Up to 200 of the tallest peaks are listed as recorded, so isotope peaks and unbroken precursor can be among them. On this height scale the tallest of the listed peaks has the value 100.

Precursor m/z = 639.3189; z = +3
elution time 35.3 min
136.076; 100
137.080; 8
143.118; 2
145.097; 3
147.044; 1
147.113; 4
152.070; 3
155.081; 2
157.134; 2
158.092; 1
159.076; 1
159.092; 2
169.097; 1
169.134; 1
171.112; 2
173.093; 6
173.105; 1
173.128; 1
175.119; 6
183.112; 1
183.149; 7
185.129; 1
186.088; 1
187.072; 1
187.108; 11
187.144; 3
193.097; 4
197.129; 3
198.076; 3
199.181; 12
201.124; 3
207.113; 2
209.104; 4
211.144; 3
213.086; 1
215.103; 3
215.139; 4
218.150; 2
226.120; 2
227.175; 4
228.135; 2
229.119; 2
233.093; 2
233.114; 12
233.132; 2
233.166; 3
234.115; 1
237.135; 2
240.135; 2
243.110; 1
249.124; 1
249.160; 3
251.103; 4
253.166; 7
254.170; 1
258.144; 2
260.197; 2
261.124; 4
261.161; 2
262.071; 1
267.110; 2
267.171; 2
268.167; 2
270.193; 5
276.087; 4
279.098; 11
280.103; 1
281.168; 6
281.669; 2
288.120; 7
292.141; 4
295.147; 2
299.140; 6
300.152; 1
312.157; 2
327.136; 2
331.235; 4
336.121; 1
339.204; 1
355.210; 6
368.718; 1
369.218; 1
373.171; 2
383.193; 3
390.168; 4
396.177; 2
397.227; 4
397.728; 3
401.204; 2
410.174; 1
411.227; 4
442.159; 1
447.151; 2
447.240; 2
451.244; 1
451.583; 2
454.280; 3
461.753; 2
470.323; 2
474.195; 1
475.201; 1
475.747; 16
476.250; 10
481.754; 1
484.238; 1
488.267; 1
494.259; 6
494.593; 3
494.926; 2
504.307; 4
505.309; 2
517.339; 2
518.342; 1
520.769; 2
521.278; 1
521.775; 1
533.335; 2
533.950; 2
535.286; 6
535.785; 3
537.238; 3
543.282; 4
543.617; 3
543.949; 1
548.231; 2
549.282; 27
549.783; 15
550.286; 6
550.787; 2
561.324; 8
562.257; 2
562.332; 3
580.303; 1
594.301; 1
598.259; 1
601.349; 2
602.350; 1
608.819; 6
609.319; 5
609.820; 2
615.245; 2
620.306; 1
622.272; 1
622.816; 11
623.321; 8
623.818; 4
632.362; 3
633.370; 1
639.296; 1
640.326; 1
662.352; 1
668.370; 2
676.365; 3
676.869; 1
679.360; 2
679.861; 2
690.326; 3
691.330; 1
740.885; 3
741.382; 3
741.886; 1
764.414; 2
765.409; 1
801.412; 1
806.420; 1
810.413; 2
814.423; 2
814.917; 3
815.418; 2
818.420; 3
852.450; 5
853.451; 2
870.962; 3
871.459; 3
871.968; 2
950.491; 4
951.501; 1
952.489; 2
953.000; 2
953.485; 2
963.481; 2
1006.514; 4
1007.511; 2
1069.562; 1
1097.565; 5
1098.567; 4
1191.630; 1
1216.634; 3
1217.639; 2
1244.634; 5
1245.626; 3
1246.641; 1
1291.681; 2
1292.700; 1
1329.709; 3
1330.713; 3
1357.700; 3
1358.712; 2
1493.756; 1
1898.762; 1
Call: LRPH[Carbamidomethyl]PYEFFLYYDV [65%]
Ions assigned: 233.114 [y2]; 396.177 [y3]; 270.193 [b2]; 561.324 [b4]; 281.168 [b4^2+]; 411.227 [b6^2+]; 950.491 [b7]; 475.747 [b7^2+]; 1097.565 [b8]; 549.282 [b8^2+]; 1244.634 [b9]; 622.816 [b9^2+]; 1357.700 [b10]; 679.360 [b10^2+]; 215.103 [y2-H2O]; 253.166 [b2-NH3]; 175.119 [b3-H2O^2+]; 533.335 [a4]; 1069.562 [a8]; 1216.634 [a9]; 1329.709 [a10]; 233.166 [int(FL-CO)]; 251.103 [int(YD-CO)]; 261.124 [int(PY)]; 261.161 [int(FL)]; 279.098 [int(YD)]; 292.141 [int(PH[Carbamidomethyl])]; 295.147 [int(FF)]; 299.140 [int(YY-CO)]; 327.136 [int(YY)]; 390.168 [int(PYE)]; 442.159 [int(YYD)]; 537.238 [int(PYEF)]; 136.076 [immonium Y]; 137.080 [immonium Y isotope]; 234.115 [y2 isotope]; 254.170 [b2-NH3 isotope]; 280.103 [int(YD) isotope]; 281.669 [b4^2+ isotope]; 476.250 [b7^2+ isotope]; 549.783 [b8^2+ isotope]; 550.286 [b8^2+ 2nd isotope]; 550.787 [b8^2+ 3rd isotope]; 562.332 [b4 isotope]; 623.321 [b9^2+ isotope]; 623.818 [b9^2+ 2nd isotope]; 679.861 [b10^2+ isotope]; 951.501 [b7 isotope]; 1098.567 [b8 isotope]; 1217.639 [a9 isotope]; 1330.713 [a10 isotope]; 1358.712 [b10 isotope]

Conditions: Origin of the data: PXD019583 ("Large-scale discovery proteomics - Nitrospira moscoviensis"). The sample was prepared from Nitrospira moscoviensis. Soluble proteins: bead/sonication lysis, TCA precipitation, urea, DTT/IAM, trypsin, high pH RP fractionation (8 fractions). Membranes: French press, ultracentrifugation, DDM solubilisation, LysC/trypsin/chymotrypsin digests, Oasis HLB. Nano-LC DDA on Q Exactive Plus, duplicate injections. Conditions of this sample: strain: M-1; genome: NZ_CP011801.1; material: cells; medium: NOB mineral salts medium with nitrite; setting: membrane bioreactor, steady state; extract: membrane protein fraction (DDM solubilised). Digestion protease: trypsin.